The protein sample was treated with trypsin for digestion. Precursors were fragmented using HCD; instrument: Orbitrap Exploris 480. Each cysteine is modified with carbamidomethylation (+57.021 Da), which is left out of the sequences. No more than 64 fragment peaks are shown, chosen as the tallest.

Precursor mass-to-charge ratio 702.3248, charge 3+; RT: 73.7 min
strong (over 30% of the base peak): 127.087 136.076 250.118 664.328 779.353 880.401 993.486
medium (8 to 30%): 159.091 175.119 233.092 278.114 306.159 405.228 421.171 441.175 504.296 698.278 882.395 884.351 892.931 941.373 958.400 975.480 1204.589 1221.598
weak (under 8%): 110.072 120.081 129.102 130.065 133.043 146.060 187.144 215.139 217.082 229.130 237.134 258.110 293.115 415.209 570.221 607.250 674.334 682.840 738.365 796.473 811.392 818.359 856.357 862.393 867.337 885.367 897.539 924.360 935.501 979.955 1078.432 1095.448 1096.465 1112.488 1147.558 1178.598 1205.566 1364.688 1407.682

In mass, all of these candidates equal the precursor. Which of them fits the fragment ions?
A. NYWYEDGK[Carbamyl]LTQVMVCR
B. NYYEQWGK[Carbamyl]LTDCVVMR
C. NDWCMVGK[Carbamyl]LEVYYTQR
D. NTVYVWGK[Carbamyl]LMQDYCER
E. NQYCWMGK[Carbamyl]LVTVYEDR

NYYEQWGK[Carbamyl]LTDCVVMR (B). Matched b and y fragment ions: 3 for A, 17 for B, 2 for C, 1 for D and 1 for E.

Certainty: highly likely
Fragment annotation: 133.043 = immonium C(cam); 136.076 = immonium Y; 159.091 = immonium W; 175.119 = y1; 187.144 = LT-CO internal; 215.139 = LT internal; 217.082 = TD internal; 229.130 = GK[Carbamyl] internal; 250.118 = a2; 258.110 = EQ internal; 278.114 = b2; 293.115 = YE internal; 306.159 = y2; 405.228 = y3; 415.209 = WGK[Carbamyl] internal; 421.171 = YEQ internal; 441.175 = b3; 504.296 = y4; 570.221 = b4; 607.250 = YEQW internal; 664.328 = y5; 698.278 = b5; 779.353 = y6; 856.357 = a6; 862.393 = y7-H2O; 867.337 = b6-NH3; 880.401 = y7; 884.351 = b6; 924.360 = b7-NH3; 941.373 = b7; 975.480 = y8-H2O; 993.486 = y8; 1095.448 = b8-NH3; 1112.488 = b8; 1147.558 = y9-NH3; 1204.589 = y10-NH3; 1221.598 = y10; 1407.682 = y11